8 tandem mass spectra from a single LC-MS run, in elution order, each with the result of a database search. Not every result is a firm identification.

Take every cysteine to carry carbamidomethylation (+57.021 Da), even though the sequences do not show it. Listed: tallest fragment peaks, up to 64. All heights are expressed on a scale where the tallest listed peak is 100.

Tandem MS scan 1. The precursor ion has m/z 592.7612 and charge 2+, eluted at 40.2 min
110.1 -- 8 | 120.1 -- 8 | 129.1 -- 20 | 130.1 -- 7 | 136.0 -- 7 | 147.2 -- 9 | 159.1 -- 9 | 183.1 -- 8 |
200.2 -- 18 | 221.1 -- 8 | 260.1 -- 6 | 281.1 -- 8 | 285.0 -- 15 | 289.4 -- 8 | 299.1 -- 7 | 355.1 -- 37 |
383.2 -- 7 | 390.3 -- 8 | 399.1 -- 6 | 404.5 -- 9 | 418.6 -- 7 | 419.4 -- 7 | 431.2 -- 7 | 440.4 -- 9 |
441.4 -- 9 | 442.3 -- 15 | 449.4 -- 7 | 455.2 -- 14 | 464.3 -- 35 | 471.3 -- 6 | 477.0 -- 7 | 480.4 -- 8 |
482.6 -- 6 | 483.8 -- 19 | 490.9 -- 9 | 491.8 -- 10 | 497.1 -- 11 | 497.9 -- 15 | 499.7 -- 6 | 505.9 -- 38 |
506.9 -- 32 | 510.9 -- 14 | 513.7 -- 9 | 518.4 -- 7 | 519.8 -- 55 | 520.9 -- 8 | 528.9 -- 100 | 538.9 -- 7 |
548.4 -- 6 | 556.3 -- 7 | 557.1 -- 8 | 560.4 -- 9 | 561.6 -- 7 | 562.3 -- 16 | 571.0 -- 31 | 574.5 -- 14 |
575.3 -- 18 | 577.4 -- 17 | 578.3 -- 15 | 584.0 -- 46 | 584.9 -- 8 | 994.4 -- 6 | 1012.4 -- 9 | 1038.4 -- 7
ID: no confident match

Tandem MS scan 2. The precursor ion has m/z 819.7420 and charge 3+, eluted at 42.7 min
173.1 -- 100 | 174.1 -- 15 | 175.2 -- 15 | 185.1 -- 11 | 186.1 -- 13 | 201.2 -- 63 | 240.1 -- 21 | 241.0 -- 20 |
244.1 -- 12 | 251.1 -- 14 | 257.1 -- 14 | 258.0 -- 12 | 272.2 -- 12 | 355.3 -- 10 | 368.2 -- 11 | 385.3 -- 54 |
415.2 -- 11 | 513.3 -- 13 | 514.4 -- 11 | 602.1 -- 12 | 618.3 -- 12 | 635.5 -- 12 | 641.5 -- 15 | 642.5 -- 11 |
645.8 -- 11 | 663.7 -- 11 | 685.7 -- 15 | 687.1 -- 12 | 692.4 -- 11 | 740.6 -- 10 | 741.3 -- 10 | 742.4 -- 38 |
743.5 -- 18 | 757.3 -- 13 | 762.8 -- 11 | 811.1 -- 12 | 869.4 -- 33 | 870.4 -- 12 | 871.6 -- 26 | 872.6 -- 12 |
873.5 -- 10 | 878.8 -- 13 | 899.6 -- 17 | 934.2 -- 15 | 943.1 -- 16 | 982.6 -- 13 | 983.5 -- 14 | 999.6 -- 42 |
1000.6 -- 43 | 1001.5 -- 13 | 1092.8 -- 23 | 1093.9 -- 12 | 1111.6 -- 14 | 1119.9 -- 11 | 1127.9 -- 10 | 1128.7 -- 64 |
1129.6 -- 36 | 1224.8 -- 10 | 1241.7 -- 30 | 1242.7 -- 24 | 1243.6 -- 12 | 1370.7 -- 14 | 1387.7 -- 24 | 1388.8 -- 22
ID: AEGGAADLDTQRSDIADAWLKPR selected as M+1
Match probability: 75%
Alternatives: other [25%]
Labelled peaks:
- 173.1: a2
- 201.2: b2
- 240.1: b3-18
- 272.2: y2
- 368.2: b5-18
- 513.3: y4
- 934.2: y16-18^2
- 943.1: y16^2
- 1000.6: y17^2
- 1128.7: y21^2
- 1387.7: b14
- 1388.8: b14 13C

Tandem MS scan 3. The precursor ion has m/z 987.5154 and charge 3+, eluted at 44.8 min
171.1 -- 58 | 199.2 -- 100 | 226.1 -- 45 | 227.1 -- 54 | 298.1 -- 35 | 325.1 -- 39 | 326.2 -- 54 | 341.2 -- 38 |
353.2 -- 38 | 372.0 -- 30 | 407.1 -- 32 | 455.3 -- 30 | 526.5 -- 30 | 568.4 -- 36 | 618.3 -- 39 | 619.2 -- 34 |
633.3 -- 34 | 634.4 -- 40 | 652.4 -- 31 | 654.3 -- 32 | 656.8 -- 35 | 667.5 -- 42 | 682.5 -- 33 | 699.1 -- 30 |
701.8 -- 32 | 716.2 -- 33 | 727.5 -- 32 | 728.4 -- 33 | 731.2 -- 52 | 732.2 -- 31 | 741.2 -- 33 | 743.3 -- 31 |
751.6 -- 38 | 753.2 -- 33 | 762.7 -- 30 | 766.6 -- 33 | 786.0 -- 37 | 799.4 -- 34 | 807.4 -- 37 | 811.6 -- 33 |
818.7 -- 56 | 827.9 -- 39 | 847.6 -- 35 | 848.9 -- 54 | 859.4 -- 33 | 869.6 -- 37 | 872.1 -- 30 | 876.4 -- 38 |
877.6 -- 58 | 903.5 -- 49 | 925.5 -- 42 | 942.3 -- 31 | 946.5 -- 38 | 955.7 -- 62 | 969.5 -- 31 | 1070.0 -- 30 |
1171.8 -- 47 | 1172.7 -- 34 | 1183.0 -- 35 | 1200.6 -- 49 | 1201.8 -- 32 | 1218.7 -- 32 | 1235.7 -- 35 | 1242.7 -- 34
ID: VVVTAYKDPQVPEVEAPQKM[Oxidation]TGTSELK
Match probability: 90%
Labelled peaks:
- 171.1: a2
- 199.2: b2
- 298.1: b3
- 633.3: b6
- 634.4: y6
- 827.9: b15^2
- 876.4: b8
- 1200.6: b11
- 1201.8: b11 13C
- 1235.7: y11

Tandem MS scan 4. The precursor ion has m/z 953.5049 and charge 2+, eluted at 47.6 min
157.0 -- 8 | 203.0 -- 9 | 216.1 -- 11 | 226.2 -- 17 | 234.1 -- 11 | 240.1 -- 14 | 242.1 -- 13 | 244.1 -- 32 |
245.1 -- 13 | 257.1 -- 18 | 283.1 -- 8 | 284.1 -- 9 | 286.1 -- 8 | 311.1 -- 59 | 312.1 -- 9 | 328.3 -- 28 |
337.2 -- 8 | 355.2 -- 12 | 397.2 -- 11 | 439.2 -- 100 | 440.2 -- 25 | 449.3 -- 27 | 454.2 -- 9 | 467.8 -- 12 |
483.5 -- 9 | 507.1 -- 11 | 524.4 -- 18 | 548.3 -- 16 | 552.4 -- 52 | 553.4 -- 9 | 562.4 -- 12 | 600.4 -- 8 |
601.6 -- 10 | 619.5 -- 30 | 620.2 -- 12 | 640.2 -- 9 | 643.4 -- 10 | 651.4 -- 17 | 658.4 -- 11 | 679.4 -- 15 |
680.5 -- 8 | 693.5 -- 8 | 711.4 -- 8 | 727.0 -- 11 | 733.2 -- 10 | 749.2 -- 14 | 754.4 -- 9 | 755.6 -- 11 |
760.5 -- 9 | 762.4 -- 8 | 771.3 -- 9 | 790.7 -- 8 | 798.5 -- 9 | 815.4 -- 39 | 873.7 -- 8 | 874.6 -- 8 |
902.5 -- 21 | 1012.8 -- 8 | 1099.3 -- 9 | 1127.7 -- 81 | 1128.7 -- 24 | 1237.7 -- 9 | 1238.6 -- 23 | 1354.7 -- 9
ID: unknown

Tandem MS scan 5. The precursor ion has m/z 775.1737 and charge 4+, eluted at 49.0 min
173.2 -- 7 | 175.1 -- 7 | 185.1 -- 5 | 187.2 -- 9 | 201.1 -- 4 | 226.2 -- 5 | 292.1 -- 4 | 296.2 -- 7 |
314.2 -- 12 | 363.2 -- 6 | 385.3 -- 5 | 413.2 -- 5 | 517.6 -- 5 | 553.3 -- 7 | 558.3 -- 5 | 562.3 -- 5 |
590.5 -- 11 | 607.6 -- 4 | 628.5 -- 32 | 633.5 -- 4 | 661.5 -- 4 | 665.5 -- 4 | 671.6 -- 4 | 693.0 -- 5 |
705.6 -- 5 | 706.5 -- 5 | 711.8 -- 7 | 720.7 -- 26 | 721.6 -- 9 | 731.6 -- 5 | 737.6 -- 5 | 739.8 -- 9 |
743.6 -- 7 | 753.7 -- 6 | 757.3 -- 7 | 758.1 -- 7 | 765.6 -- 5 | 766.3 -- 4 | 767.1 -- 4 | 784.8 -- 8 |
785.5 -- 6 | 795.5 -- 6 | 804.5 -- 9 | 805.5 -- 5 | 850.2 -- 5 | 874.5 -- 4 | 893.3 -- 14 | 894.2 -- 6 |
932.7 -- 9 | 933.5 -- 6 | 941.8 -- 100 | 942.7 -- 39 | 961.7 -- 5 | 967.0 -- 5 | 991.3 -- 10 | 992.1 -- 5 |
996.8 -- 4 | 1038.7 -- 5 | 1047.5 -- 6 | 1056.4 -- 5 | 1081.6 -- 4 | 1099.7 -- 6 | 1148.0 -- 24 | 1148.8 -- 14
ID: TIKYQAVPSEVPSEEPKVATAYRPPALR
Match probability: 90%
Labelled peaks:
- 175.1: y1
- 187.2: a2
- 553.3: y5
- 628.5: y17^3
- 705.6: b6
- 720.7: y13^2
- 784.8: y14^2
- 804.5: b7
- 805.5: b7 13C
- 893.3: y16^2
- 932.7: y17-18^2
- 941.8: y17^2
- 991.3: y18^2
- 1148.0: y21^2

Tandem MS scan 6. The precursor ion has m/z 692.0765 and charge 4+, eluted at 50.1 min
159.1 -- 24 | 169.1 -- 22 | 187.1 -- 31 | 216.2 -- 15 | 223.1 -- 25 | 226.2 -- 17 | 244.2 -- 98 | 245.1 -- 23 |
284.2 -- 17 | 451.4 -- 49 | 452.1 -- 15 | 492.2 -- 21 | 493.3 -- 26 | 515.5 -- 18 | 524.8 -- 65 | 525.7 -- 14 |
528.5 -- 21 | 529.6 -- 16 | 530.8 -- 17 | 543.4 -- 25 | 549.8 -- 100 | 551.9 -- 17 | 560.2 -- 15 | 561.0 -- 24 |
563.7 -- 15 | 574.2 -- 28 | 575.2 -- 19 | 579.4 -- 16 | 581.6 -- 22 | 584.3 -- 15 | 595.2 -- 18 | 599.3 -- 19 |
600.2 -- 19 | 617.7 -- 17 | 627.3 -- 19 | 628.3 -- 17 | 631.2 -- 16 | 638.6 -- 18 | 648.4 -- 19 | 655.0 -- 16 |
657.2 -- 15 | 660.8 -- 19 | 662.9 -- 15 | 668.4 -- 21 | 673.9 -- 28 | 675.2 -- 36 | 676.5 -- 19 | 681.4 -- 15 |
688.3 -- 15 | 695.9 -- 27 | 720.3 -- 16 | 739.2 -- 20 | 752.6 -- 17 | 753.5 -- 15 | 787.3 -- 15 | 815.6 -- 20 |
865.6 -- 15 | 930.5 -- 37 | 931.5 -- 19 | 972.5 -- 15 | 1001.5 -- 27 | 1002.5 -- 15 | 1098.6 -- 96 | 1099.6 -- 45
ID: AFDRHCNM[Oxidation]VLENVKEM[Oxidation]WTEVPK
Match probability: 98%
Labelled peaks:
- 159.1: immonium W
- 226.2: y2-18
- 244.2: y2
- 451.4: b7^2
- 524.8: b8^2
- 574.2: b9^2
- 627.3: b5
- 752.6: b12^2
- 787.3: b6
- 930.5: b15^2

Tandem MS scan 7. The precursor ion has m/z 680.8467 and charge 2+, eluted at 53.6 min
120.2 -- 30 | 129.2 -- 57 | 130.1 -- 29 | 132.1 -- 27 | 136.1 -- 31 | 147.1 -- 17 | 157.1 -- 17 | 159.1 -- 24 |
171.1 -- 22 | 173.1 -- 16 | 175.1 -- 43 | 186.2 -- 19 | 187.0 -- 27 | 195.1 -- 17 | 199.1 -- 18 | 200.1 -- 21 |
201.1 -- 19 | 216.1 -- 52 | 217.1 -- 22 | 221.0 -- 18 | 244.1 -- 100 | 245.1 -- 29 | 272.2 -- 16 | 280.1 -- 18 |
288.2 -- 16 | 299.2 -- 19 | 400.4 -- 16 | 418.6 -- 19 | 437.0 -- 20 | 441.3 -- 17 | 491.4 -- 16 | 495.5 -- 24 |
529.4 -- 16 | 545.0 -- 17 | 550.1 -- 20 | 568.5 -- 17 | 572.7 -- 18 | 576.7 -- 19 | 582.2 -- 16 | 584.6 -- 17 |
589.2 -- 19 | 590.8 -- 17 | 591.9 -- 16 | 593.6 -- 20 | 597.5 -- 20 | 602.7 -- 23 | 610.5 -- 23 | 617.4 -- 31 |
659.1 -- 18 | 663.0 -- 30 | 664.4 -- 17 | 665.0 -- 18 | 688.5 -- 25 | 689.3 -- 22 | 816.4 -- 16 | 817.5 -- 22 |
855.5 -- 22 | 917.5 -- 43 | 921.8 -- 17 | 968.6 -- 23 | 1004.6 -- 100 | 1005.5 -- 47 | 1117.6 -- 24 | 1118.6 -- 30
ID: GWLSTQAAELER
Match probability: 95%
Labelled peaks:
- 157.1: y1-18
- 159.1: immonium W
- 175.1: y1
- 216.1: a2
- 244.1: b2
- 617.4: y5
- 688.5: y6
- 816.4: y7
- 917.5: y8
- 1004.6: y9
- 1005.5: y9 13C
- 1117.6: y10

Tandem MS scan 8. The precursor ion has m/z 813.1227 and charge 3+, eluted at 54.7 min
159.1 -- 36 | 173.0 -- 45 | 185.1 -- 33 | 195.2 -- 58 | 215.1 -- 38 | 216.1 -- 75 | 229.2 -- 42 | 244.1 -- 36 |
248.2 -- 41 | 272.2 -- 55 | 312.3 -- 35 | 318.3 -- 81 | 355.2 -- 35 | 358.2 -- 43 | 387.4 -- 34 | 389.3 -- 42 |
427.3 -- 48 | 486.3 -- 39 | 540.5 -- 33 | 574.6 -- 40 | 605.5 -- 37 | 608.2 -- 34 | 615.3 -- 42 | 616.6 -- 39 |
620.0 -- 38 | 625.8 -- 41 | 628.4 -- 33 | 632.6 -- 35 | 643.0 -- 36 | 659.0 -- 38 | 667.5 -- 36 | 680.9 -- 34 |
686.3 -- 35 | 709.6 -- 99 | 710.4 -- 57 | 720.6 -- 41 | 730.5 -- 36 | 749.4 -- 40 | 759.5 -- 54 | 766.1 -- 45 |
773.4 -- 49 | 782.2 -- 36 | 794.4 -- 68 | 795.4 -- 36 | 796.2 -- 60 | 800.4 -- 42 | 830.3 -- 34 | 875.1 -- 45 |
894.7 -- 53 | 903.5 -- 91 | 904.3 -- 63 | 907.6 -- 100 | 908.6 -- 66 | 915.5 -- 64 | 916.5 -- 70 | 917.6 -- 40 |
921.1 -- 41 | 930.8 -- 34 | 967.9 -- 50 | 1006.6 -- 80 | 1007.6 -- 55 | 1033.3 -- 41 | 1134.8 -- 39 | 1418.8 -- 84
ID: LGFVSKPSVSATEKVLSTSTGLTK
Match probability: 90%
Labelled peaks:
- 248.2: y2
- 318.3: b3
- 486.3: b5-18
- 632.6: y12^2
- 766.1: b15^2
- 794.4: y8
- 795.4: y8 13C
- 903.5: y18^2
- 907.6: y9
- 908.6: y9 13C
- 916.5: b18^2
- 967.9: y19^2
- 1006.6: y10
- 1007.6: y10 13C
- 1134.8: y11

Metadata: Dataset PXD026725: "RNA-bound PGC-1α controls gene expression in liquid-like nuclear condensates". Organism: Mus musculus. Protease used: trypsin. Fragments were measured at unit resolution, so match them within 0.5 m/z.